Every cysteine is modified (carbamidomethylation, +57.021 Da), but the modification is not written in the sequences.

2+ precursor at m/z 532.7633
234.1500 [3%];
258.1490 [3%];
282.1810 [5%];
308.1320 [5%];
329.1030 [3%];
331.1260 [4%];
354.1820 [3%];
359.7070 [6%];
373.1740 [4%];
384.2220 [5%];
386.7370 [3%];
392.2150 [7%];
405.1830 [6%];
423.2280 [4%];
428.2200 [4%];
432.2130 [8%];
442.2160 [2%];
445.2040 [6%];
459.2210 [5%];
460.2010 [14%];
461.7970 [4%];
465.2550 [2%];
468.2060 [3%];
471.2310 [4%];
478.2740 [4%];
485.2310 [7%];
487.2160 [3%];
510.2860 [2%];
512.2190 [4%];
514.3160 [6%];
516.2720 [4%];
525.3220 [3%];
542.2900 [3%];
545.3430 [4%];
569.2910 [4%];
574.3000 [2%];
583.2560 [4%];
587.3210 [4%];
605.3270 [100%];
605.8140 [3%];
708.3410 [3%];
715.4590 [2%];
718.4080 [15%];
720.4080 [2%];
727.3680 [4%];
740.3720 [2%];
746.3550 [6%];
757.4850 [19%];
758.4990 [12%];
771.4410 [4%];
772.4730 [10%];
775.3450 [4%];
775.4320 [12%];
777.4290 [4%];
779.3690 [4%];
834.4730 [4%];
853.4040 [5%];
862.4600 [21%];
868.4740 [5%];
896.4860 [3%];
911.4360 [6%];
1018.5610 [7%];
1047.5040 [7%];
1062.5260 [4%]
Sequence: SDSGIAAAASSK
Confidence in the match: fairly confident, 90%
Alternative assignments: n/a
Modifications: none; Error: -2.4 ppm; Share of listed intensity explained: 45%; Bonds covered: 5 of 11; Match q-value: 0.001
Annotation:
m/z 329.10: b4-H2O
m/z 359.71: y8(2+)
m/z 373.17: int(DSGI)
m/z 392.22: y4
m/z 423.23: y10-NH3(2+)
m/z 460.20: b5
m/z 516.27: y6-H2O
m/z 587.32: y7-H2O
m/z 605.33: y7
m/z 718.41: y8
m/z 775.43: y9
m/z 862.46: y10

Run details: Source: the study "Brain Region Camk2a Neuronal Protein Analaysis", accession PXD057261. The material is from Mus musculus. Protease: trypsin. MS used: timsTOF Pro.